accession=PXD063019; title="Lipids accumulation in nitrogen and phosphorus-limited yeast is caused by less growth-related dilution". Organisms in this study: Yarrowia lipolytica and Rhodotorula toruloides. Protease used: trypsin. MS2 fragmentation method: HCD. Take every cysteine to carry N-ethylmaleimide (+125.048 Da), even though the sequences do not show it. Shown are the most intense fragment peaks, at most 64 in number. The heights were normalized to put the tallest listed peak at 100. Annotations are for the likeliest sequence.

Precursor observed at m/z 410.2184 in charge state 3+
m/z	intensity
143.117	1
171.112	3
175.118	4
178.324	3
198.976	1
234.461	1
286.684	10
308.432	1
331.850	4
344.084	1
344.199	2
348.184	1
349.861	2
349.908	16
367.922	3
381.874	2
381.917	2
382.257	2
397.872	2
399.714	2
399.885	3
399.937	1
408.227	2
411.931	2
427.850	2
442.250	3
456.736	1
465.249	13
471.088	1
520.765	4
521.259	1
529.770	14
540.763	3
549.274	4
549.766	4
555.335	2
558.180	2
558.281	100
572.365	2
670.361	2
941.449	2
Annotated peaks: 175.118 is y1 +R; 572.365 is y4 +LQR; 286.684 is y4^2+; 344.199 is y5^2+ +D; 408.227 is y6^2+ +Q; 465.249 is y7^2+ +N; 529.770 is y8^2+ +E; 558.281 is y9^2+ +G; 171.112 is b2 +LG; 442.250 is y3-17; 555.335 is y4-17; 670.361 is y5-17; 399.714 is y6-17^2+; 456.736 is y7-17^2+; 520.765 is y8-18^2+; 521.259 is y8-17^2+; 549.274 is y9-18^2+; 549.766 is y9-17^2+; 143.117 is a2
Potential peptides:
1) LGENQDLQRR (prob. 0.99)
Formula: C49H85N19O18
Calculated mass: 1227.6320 Da
Backbone bonds with an ion: 7 of 9
Measured neutral mass: 1227.633 Da